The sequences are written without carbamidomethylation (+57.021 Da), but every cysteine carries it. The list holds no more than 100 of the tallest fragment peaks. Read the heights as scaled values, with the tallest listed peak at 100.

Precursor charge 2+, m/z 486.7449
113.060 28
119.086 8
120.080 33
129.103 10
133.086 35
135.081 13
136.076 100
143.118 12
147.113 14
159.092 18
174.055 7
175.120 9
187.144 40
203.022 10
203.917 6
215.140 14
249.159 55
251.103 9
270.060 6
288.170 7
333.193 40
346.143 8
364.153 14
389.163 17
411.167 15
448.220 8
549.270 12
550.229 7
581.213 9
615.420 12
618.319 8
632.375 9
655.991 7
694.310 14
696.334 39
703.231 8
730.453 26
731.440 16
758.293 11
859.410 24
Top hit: LYFTDWK
Match confidence: 99%
Formula: C49H65N9O12 | Calculated mass: 971.4753 Da | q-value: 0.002 | Protein: Nidogen-1 (NID1, P14543) | Observed mass: 971.475 Da | Residues whose order the peaks leave open: none
Peak labels:
immonium Y: 136.076
a2: 249.159
y2: 333.193
y5: 696.334
immonium F: 120.080
y6: 859.410
immonium W: 159.092
y1: 147.113
internal FTD: 364.153
y4: 549.270
y1-18: 129.103
y3: 448.220
internal FTD-18: 346.143
internal FTDW: 550.229

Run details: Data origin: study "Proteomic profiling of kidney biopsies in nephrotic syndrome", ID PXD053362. Biological source: Homo sapiens. Recorded for this sample: material: laser-microdissected kidney biopsy tissue (FFPE); clinical group: idiopathic nephrotic syndrome. Digest: trypsin. Acquisition: HCD on Orbitrap Exploris 480.